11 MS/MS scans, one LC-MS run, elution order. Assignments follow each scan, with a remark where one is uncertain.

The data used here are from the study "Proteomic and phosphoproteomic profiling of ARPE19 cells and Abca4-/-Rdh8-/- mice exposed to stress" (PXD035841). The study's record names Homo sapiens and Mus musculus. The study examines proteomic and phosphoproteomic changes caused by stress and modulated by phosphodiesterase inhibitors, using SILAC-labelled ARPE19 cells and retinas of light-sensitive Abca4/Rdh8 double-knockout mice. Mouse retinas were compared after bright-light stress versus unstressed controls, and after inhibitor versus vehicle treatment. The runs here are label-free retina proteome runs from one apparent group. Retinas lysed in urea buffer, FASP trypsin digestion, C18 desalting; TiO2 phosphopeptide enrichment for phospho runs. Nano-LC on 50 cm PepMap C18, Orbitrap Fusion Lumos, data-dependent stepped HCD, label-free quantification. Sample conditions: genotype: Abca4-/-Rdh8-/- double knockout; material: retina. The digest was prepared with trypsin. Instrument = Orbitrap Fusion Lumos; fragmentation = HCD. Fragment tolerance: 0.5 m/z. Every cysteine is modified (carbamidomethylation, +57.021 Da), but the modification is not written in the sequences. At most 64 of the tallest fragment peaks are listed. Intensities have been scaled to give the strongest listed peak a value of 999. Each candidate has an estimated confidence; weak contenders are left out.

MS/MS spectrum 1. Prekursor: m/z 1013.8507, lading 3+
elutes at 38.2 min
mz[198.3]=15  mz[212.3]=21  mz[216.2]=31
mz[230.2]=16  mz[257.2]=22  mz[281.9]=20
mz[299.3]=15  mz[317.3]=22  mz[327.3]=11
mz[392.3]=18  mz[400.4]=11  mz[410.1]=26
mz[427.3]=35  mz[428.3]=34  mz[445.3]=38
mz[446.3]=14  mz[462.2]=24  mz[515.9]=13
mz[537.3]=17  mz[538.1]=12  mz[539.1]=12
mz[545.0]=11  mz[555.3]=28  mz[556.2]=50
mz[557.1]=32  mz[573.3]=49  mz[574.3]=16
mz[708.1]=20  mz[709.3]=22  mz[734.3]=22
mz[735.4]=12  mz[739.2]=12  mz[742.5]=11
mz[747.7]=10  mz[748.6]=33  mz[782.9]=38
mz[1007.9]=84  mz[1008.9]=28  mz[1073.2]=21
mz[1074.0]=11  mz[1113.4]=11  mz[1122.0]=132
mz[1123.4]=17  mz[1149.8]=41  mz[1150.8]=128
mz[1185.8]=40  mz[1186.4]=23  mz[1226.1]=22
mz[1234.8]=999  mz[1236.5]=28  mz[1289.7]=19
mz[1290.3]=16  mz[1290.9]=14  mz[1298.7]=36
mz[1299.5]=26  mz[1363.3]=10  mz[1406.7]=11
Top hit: QTSQQPAGPPAQQRPPPQ[+0.9840]GGPPQPGPGPQR, 0.30 / QTSQQPAGPPAQQRPPPQGGPPQ[+0.9840]PGPGPQR, 0.15 / QTSQQPAGPPAQQRPPPQGGPPQPGPGPQR at M+1, 0.15 / QTSQQPAGPPAQQRPPPQGGPPQPGPGPQ[+0.9840]R, 0.10
Marked peaks, taking the likeliest candidate: y(15)++ (734.3), y(16)++ (782.9), y(21)++ (1073.2), y(22)++ (1122.0), y(24)++ (1185.8), b(3) (317.3), b(4) (445.3), b(5) (573.3), b(2)-H2O (212.3), b(4)-H2O (427.3), b(5)-H2O (555.3), b(5)-NH3 (556.2), p-H2O+++ (1007.9), b(4) 13C (446.3), b(5) 13C (574.3)

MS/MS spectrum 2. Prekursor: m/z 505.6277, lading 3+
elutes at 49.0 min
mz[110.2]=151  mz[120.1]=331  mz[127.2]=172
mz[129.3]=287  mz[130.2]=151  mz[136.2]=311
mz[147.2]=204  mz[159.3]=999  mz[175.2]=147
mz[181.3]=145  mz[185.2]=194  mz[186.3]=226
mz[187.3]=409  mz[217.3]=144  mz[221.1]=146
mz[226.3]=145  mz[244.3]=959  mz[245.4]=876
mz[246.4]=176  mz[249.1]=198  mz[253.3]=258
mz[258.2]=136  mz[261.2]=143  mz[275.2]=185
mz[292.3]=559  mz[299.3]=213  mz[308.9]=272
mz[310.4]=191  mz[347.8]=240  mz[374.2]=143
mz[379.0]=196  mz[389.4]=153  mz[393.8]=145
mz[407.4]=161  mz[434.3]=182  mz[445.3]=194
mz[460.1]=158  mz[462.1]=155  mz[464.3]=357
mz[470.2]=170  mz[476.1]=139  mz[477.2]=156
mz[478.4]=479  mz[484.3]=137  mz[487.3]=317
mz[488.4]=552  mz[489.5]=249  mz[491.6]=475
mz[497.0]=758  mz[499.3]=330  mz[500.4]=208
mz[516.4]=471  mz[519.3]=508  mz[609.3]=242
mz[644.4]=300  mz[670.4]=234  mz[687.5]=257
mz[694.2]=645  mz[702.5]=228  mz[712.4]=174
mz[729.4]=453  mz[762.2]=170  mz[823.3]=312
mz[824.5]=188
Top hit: KQDFPLVK[+43.0058]AAVQK, 0.90
Marked peaks: y(1) (147.2), y(2) (275.2), y(3) (374.2), y(4) (445.3), y(5) (516.4), y(6) (687.5), y(7)++ (393.8), y(12)++ (694.2), b(4) (519.3), b(5)++ (308.9), b(6) (729.4), y(2)-NH3 (258.2), Imm-F (120.1)

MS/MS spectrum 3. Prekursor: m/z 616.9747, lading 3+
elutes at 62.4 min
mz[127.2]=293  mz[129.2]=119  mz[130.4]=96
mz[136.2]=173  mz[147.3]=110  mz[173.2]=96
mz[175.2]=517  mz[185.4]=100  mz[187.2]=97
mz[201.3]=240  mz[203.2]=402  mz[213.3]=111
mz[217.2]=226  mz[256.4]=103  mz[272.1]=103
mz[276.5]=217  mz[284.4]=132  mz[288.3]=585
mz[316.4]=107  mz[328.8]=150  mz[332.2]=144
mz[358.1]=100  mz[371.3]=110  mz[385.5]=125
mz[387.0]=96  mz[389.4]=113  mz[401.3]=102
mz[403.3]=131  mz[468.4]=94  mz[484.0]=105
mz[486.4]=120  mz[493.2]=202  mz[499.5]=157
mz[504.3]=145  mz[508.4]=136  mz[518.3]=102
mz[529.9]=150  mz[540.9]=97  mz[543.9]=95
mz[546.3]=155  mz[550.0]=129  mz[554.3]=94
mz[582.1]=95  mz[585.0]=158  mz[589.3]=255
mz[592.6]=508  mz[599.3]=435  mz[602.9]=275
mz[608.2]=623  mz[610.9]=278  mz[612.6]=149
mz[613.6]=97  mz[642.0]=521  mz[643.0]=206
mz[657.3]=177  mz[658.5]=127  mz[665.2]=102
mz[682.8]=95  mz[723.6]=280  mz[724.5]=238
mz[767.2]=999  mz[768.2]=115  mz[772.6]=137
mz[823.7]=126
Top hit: AMLSYVWPEDRPDLR at M+1, 0.85
Marked peaks: y(1) (175.2), y(2) (288.3), y(8)++ (499.5), y(9)++ (592.6), y(10)++ (642.0), y(12)++ (767.2), y(13)++ (823.7), b(2) (203.2), y(3) or b(4) (403.3), y(11)++ or b(12)++ (723.6), p-H2O+++ (610.9), Imm-Y (136.2)

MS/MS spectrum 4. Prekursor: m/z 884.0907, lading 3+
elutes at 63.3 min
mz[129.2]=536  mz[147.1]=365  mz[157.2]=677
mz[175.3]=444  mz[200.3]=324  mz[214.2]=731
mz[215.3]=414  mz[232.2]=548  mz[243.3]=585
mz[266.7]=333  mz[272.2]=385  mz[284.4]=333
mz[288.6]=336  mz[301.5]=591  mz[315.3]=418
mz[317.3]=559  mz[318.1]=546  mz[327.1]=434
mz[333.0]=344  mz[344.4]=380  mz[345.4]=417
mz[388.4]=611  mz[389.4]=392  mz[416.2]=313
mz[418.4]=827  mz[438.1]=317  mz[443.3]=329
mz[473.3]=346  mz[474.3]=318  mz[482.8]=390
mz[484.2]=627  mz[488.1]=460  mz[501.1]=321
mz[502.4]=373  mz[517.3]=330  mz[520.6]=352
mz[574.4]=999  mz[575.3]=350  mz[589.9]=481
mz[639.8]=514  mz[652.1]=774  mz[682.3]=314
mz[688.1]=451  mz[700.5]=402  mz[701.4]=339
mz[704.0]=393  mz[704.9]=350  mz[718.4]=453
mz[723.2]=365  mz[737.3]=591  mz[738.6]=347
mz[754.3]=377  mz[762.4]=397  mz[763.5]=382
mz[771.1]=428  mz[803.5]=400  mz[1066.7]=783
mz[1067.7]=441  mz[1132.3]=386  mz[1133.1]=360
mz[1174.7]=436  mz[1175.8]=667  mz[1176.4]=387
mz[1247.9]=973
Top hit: GVGSSMAQLLTCAAQ[+0.9840]GNEHYTGVAAR, 0.35 / GVGSSMAQLLTCAAQGN[+0.9840]EHYTGVAAR, 0.25 / GVGSSMAQLLTCAAQGNEHYTGVAAR at M+1, 0.20
Marked peaks, taking the likeliest candidate: y(1) (175.3), y(3) (317.3), y(4) (416.2), y(5) (473.3), y(6) (574.4), y(11) (1174.7), y(13)++ (688.1), y(15)++ (803.5), y(20)++ (1066.7), y(21)++ (1132.3), y(22)++ (1175.8), y(24)++ (1247.9), b(2) (157.2), b(3) (214.2), b(8) (718.4), a(2) (129.2), y(6) 13C (575.3)

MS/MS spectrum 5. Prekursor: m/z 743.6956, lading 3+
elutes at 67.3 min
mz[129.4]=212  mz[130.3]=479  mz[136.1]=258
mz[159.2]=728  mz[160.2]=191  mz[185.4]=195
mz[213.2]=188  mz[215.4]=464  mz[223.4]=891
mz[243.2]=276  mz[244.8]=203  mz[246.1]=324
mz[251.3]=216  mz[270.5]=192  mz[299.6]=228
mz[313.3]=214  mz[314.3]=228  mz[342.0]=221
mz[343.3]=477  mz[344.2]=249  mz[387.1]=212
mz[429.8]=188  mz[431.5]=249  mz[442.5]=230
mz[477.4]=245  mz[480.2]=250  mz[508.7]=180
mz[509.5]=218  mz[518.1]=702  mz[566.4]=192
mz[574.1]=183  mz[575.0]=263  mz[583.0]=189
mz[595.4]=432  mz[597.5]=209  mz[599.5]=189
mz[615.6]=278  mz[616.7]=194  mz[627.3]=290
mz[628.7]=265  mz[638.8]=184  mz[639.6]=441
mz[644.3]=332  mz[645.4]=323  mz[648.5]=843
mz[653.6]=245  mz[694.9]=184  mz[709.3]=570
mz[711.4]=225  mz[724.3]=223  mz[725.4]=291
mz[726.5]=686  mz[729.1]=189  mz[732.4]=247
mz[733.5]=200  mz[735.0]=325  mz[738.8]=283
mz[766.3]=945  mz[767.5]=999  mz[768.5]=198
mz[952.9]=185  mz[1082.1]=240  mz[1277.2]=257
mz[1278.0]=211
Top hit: unidentified

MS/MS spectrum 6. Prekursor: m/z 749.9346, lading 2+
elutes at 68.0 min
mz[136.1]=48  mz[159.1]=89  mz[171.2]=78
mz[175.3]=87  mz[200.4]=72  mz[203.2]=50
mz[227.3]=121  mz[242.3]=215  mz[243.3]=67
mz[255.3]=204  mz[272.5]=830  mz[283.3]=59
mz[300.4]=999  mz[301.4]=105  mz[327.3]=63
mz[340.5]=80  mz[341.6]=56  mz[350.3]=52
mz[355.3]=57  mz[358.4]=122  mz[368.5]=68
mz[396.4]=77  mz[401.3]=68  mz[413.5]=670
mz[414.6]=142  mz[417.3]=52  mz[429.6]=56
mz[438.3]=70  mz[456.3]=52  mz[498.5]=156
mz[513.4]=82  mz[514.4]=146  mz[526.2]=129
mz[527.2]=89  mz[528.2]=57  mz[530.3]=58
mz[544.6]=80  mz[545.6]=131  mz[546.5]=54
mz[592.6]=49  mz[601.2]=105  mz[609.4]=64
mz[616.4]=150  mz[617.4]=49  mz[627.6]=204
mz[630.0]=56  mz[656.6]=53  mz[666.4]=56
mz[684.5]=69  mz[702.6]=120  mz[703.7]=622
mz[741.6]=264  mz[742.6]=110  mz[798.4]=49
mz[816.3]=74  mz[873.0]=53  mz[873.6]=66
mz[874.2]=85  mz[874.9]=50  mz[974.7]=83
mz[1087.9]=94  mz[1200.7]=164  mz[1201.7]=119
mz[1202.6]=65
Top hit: WLLLVGISAQQNR at M+1, 0.99
Marked peaks: y(1) (175.3), y(3) (417.3), y(4) (545.6), y(5) (616.4), y(6) (703.7), y(8) (873.6), y(12)++ (656.6), b(2) (300.4), b(3) (413.5), a(2) (272.5), a(4) (498.5), b(3) 13C (414.6), y(4) 13C (546.5), y(5) 13C (617.4)

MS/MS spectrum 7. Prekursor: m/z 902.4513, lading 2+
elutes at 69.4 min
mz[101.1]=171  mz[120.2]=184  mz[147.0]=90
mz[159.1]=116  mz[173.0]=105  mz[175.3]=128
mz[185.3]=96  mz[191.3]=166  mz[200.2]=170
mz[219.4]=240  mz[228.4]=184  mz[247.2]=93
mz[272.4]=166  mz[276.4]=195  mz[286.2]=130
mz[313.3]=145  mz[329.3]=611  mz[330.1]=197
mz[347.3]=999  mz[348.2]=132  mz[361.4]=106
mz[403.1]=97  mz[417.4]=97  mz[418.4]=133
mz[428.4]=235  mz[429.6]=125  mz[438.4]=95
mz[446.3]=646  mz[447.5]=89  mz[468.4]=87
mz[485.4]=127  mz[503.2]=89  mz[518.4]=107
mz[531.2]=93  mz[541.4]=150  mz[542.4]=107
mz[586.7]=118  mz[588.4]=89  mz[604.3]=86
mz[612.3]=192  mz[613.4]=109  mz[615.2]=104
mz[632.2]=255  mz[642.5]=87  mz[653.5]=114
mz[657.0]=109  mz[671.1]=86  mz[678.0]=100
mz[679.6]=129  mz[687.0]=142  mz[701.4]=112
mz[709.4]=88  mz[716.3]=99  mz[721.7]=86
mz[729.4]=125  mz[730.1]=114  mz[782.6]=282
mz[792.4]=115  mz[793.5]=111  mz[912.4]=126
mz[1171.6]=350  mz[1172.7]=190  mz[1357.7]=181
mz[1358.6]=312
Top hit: AFQVWCVGNEALVGPR at M+1, 0.75 / AFQVWCVGN[+0.9840]EALVGPR, 0.05
Deamidation and a 13C precursor both add about 1 Da.
Marked peaks, taking the likeliest candidate: y(1) (175.3), y(2) (272.4), y(3) (329.3), y(5) (541.4), y(6) (612.3), y(9) (912.4), y(11) (1171.6), y(11)++ (586.7), y(12)++ (679.6), b(2) (219.4), b(3) (347.3), b(4) (446.3), b(5) (632.2), b(6) (792.4), b(12)-NH3 (1358.6), a(2) (191.3), a(4) (418.4), a(5) (604.3), y(4) or b(4)-H2O (428.4), y(12) or b(12)-H2O (1357.7), Imm-F (120.2), Imm-W (159.1), b(4) 13C (447.5), y(11) 13C (1172.7)

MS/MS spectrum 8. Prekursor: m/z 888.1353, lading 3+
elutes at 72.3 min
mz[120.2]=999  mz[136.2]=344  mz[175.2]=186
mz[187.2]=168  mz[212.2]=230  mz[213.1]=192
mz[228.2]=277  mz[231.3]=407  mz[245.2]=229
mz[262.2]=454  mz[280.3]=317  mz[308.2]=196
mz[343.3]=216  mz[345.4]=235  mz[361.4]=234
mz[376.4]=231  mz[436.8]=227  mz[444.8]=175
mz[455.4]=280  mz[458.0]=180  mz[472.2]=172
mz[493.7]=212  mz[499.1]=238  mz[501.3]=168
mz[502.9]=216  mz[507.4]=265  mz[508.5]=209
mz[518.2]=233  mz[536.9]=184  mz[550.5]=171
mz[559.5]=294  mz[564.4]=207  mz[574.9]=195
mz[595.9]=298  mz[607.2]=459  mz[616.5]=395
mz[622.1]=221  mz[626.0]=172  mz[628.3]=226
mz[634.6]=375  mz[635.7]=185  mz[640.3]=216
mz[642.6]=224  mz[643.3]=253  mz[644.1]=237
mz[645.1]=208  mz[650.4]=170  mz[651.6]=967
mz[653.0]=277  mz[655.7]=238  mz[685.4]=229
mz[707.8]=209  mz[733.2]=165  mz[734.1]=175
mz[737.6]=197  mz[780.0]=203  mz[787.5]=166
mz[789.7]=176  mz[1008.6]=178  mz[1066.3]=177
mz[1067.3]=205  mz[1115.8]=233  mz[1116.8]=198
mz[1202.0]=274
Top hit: no confident match

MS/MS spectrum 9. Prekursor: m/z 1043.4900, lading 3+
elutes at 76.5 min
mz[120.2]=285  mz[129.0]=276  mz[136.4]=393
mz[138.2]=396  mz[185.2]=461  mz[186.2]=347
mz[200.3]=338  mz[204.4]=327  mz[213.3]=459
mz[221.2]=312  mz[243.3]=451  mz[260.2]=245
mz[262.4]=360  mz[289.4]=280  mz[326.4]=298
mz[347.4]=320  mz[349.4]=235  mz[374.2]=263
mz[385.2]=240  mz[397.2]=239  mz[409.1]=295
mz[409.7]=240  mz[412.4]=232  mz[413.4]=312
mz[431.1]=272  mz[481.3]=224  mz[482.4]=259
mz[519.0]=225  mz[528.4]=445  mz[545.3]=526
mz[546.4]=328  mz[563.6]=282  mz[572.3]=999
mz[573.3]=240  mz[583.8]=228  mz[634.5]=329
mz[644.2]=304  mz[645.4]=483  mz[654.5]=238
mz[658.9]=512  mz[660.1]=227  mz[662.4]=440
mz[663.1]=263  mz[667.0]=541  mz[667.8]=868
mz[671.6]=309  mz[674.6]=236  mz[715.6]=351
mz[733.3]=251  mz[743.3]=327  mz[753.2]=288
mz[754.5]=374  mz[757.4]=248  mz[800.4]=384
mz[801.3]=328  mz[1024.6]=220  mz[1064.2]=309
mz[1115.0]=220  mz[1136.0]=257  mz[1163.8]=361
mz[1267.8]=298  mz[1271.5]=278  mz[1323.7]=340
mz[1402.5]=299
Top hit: QAFTDVATGSLGQGLGAACGMAYTGK[+43.0058]YFDK, 0.40
Marked peaks: y(2) (262.4), y(4) (572.3), y(6) (800.4), y(11) (1323.7), b(6) (662.4), b(7) (733.3), Imm-F (120.2), y(4) 13C (573.3)

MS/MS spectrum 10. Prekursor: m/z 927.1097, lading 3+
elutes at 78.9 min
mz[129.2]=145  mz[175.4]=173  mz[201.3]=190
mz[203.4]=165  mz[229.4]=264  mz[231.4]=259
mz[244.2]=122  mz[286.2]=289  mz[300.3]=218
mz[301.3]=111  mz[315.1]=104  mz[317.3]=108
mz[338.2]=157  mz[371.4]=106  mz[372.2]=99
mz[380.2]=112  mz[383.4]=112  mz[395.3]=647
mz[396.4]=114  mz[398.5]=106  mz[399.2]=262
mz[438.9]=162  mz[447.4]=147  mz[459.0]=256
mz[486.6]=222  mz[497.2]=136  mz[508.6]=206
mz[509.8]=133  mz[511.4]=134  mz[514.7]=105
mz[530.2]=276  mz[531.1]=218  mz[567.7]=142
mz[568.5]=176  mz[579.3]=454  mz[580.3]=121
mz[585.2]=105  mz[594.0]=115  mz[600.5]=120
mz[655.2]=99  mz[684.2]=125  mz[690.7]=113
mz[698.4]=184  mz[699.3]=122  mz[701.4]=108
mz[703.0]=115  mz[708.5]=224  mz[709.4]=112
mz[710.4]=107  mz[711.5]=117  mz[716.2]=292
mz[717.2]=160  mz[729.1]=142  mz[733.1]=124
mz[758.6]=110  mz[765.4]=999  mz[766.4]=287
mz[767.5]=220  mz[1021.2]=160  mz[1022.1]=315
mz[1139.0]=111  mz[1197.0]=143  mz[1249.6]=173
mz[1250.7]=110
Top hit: TEPMAWNETADLGLDIGAQGEALGYR at M+1, 0.85
Marked peaks: y(2) (338.2), y(3) (395.3), y(5) (579.3), y(6) (708.5), y(7) (765.4), y(7)++ (383.4), y(8)++ (447.4), y(10)++ (511.4), y(12) (1249.6), b(5) (530.2), b(6) (716.2), b(6)-H2O (698.4), y(3) 13C (396.4), y(5) 13C (580.3), y(6) 13C (709.4), b(6) 13C (717.2), y(7) 13C (766.4), y(12) 13C (1250.7)

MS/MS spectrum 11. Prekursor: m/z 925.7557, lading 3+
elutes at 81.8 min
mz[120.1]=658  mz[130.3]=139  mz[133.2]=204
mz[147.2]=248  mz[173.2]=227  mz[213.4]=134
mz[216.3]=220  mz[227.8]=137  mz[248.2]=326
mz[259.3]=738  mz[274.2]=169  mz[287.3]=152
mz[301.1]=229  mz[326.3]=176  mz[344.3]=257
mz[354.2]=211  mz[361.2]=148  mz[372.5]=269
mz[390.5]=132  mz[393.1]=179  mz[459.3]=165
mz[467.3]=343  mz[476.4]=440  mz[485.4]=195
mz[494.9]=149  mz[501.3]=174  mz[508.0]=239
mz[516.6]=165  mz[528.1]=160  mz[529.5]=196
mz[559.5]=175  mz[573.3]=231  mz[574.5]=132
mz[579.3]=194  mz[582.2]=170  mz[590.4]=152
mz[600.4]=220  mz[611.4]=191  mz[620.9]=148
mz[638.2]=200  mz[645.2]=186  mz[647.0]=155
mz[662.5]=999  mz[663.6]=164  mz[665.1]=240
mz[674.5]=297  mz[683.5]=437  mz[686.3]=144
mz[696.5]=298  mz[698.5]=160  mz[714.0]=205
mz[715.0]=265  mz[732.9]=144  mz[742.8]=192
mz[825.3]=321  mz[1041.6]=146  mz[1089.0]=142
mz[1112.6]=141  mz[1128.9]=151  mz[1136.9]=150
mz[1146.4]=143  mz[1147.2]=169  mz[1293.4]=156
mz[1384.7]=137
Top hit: EEILDNWNMFVGSQATN[+0.9840]YGEDLTK, 0.95
Marked peaks: y(1) (147.2), y(2) (248.2), y(3) (361.2), y(4) (476.4), y(6) (662.5), y(7) (825.3), y(9) (1041.6), y(10) (1112.6), y(11)++ (620.9), y(13) (1384.7), y(14)++ (742.8), y(19)++ (1089.0), y(20)++ (1146.4), b(2) (259.3), b(4) (485.4), b(5) (600.4), y(4)-NH3 (459.3), b(3)-H2O (354.2), b(4)-H2O (467.3), b(2)++ or y(1)-NH3 (130.3), a(3) or y(3)-NH3 (344.3), b(6)-H2O or b(11)++ (696.5), Imm-F (120.1), y(6) 13C (663.6)